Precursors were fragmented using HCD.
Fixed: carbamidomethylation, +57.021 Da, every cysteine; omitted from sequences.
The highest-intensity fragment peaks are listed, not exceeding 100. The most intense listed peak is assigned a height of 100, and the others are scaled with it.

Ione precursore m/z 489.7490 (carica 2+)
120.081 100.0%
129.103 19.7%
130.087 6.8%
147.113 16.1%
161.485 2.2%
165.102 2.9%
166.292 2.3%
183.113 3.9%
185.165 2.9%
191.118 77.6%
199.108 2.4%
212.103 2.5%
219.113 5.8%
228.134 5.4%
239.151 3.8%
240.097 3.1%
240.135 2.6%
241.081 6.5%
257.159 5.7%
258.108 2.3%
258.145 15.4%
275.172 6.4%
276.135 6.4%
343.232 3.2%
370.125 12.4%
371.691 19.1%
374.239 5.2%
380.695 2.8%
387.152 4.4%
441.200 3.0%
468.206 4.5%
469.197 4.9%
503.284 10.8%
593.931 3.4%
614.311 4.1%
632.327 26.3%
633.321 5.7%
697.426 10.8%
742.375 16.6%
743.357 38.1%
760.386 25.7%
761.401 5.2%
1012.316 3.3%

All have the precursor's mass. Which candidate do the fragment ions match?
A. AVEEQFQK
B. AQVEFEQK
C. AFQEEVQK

C fits best. The number of matched b and y ions is 2 for A, 2 for B and 8 for C.

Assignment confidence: 0.99
Interpreted peaks: 147.113 = y1 | 275.172 = y2 | 374.239 = y3 | 503.284 = y4 | 632.327 = y5 | 760.386 = y6 | 380.695 = y6^2 | 219.113 = b2 | 129.103 = y1-H2O | 130.087 = y1-NH3 | 257.159 = y2-H2O | 258.145 = y2-NH3 | 614.311 = y5-H2O | 742.375 = y6-H2O | 743.357 = y6-NH3 | 371.691 = y6-H2O^2 | 191.118 = a2 | 228.134 = int VQ | 240.097 = int QE-H2O | 258.108 = int QE | 276.135 = int FQ | 387.152 = int QEE | 120.081 = F immonium